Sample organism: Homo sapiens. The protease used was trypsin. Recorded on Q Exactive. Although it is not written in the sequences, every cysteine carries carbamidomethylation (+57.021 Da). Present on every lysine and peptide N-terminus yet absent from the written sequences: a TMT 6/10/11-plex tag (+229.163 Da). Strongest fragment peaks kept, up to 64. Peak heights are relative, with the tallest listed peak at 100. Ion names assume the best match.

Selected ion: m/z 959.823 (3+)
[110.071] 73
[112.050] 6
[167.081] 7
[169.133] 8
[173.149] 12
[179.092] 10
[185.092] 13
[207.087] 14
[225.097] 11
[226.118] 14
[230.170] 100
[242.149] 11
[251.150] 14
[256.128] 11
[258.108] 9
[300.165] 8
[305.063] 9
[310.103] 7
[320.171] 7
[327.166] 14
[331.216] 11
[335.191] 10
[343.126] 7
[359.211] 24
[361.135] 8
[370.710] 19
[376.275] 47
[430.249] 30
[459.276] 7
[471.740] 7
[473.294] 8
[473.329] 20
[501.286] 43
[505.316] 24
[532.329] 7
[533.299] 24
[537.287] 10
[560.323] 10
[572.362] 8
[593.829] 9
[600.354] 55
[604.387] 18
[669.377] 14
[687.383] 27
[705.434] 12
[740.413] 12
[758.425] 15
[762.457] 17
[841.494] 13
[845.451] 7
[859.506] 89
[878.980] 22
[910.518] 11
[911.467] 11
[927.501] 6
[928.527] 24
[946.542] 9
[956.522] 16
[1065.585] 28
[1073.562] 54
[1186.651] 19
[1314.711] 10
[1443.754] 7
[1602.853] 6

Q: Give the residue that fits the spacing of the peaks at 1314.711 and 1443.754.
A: The gap equals 129.043 and corresponds to glutamate (E), which has a residue mass of 129.043.

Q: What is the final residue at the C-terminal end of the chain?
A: Lysine (K)

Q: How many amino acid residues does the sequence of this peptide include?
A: 23 amino acid residues.

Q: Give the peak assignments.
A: [(230.170, "intact tag"), (859.506, "y6"), (110.071, "imm H"), (600.354, "b4"), (1073.562, "b9"), (376.275, "y1"), (501.286, "b3"), (430.249, "b2"), (1065.585, "y8-H3PO4"), (687.383, "b5"), (505.316, "y2"), (533.299, "y8-H3PO4++"), (928.527, "y7-H3PO4"), (359.211, "b1"), (1186.651, "b10"), (604.387, "y3"), (762.457, "y5"), (758.425, "b6"), (669.377, "b5-H2O"), (251.150, "internal IH"), (841.494, "y6-H2O"), (740.413, "b6-H2O"), (705.434, "y4"), (242.149, "internal LQ"), (256.128, "internal PGT"), (331.216, "a1"), (910.518, "y15-H3PO4++"), (1314.711, "b11"), (258.108, "internal QE"), (305.063, "internal HS[+79.9663]"), (473.294, "a3"), (361.135, "internal SASD"), (572.362, "a4"), (845.451, "b7"), (1443.754, "b12")]

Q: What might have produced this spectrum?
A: EAAVSASDILQESAIHS[+79.9663]PGTVEK
P(correct): 0.99
Other contenders: none close

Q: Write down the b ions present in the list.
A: b1, b2, b3, b4, b5, b6, b7, b9, b10, b11 and b12.

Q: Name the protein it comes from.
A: Protein CUSTOS (CUSTOS, Q96C57), residues 163 to 185.

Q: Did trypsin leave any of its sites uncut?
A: No, none.